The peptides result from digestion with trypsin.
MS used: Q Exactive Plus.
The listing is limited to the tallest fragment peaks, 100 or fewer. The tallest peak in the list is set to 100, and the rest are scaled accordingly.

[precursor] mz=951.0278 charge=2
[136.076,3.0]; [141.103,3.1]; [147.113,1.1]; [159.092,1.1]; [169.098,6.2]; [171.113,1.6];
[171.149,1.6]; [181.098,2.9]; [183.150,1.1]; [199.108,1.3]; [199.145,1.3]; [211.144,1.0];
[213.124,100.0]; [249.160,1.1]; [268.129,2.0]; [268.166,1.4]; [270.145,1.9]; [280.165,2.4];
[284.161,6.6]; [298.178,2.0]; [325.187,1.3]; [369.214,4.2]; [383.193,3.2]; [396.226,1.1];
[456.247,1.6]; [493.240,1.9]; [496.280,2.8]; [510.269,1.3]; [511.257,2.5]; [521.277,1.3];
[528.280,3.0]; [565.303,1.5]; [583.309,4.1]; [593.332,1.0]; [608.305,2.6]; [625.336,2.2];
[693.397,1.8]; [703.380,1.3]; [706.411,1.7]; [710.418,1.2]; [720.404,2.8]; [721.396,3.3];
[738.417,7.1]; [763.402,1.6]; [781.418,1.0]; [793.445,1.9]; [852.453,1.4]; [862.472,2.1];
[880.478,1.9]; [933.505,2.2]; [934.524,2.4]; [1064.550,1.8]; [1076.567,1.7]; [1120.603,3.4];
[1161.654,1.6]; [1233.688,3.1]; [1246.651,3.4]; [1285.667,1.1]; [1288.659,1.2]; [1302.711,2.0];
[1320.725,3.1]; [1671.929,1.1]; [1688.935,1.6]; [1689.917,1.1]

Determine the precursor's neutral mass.
The calculation (m/z − 1.00728) × 2 returns 1900.041 Da.

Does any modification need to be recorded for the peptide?
No, nothing to report.

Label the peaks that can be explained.
213.124 y2, 738.417 b8, 284.161 y3, 169.098 internal AP, 369.214 internal PTVA, 583.309 internal PVADIS, 1120.603 b12, 721.396 b8-NH3, 383.193 internal PVAD, 1233.688 b13, 1320.725 b14, 141.103 internal AP-CO, 528.280 b6, 181.098 internal PT-H2O, 720.404 b8-H2O, 496.280 internal PVADI, 608.305 b7-NH3, 511.257 b6-NH3, 280.165 internal ISP-H2O, 625.336 b7, 1302.711 b14-H2O, 298.178 internal ISP, 1688.935 b18, 171.113 b2, 268.166 internal PVA, 325.187 internal NPI, 510.269 b6-H2O, 199.108 internal PT, 710.418 a8, 183.150 internal PI-CO, 396.226 b5-H2O, 593.332 internal PIPVAD, 211.144 internal PI

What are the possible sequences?
1. IGAATNPIPVADISPTVAPP | 90%

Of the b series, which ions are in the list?
b2, b6, b7, b8, b12, b13, b14 and b18.

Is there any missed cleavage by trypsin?
Missed cleavages: none.

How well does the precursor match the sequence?
Error +5.5 ppm vs. calculated m/z 951.0226.